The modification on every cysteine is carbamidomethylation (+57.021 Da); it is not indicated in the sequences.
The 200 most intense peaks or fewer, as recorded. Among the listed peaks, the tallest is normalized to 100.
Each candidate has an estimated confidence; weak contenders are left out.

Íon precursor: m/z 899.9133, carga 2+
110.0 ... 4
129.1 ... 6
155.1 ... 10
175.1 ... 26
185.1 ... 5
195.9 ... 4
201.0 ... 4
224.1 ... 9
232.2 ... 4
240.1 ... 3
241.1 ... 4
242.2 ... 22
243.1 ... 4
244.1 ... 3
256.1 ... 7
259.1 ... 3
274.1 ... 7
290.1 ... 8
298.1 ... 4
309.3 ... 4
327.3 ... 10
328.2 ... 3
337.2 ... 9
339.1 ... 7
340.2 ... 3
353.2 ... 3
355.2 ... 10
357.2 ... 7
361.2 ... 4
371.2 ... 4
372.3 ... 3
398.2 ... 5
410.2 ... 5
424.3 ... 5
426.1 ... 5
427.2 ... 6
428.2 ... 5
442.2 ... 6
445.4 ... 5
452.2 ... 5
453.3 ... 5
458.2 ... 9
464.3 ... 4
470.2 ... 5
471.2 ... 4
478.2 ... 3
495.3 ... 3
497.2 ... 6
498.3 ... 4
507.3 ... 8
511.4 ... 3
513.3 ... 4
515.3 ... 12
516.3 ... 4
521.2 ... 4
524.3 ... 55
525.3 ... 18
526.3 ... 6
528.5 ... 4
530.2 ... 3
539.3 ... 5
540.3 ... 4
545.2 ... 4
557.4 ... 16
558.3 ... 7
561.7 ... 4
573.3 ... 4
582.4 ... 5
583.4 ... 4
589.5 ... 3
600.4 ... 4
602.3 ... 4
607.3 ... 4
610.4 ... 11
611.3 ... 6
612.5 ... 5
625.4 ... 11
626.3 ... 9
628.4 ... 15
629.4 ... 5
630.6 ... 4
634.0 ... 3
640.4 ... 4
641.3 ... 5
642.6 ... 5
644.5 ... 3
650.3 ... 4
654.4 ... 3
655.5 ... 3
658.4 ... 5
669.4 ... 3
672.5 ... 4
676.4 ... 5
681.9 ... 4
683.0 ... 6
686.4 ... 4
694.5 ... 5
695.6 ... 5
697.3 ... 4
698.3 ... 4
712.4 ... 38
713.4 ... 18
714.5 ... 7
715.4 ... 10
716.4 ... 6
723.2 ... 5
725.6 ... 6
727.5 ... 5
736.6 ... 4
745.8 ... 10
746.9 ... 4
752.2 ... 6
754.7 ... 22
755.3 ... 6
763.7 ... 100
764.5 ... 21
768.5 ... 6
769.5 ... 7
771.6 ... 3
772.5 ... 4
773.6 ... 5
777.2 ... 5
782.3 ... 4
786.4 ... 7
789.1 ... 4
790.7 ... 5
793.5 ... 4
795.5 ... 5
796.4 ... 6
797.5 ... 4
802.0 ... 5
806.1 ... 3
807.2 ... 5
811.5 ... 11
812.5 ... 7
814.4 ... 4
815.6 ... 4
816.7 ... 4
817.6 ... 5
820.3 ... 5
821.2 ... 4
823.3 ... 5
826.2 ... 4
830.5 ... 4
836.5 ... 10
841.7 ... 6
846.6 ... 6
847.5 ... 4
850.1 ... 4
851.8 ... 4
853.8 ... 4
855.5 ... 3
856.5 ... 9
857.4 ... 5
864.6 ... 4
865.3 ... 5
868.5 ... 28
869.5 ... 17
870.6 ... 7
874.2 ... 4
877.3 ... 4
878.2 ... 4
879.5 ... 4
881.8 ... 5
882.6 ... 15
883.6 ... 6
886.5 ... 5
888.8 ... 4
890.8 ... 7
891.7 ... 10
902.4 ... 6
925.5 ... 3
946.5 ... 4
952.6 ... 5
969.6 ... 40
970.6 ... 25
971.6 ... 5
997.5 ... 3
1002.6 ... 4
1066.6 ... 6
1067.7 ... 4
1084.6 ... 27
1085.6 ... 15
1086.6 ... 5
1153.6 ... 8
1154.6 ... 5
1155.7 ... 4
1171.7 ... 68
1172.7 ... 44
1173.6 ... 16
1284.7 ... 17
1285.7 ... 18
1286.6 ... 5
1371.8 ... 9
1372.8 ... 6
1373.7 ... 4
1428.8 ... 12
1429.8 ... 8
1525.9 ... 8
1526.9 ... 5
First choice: ASDPGSLSDTGVSTPHDR - 99%
Modifications: none | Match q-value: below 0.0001 | Taxon: Toxoplasma gondii
Peak labels: 175.1 = y1 | 274.1 = b3 | 290.1 = y2 | 353.2 = b4-H2O | 371.2 = b4 | 427.2 = y3 | 507.3 = y4-NH3 | 515.3 = b6 | 516.3 = b6 13C | 524.3 = y4 | 525.3 = y4 13C | 600.4 = a7 | 610.4 = b7-H2O | 625.4 = y5 | 628.4 = b7 | 629.4 = b7 13C | 712.4 = y6 | 713.4 = y6 13C | 715.4 = b8 | 763.7 = y15++ | 793.5 = y7-H2O | 811.5 = y7 | 830.5 = b9 | 868.5 = y8 | 869.5 = y8 13C | 952.6 = y9-NH3 | 969.6 = y9 | 970.6 = y9 13C | 1066.6 = y10-H2O | 1067.7 = y10-H2O 13C | 1084.6 = y10 | 1085.6 = y10 13C | 1153.6 = y11-H2O | 1171.7 = y11 | 1172.7 = y11 13C | 1284.7 = y12 | 1371.8 = y13 | 1428.8 = y14 | 1429.8 = y14 13C | 1525.9 = y15 | 1526.9 = y15 13C

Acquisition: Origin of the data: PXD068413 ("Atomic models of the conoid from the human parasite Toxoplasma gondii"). The sample was sourced from Toxoplasma gondii. The peptides result from digestion with trypsin. Source instrument: Orbitrap Eclipse. Fragments were measured at unit resolution, so match them within 0.5 m/z.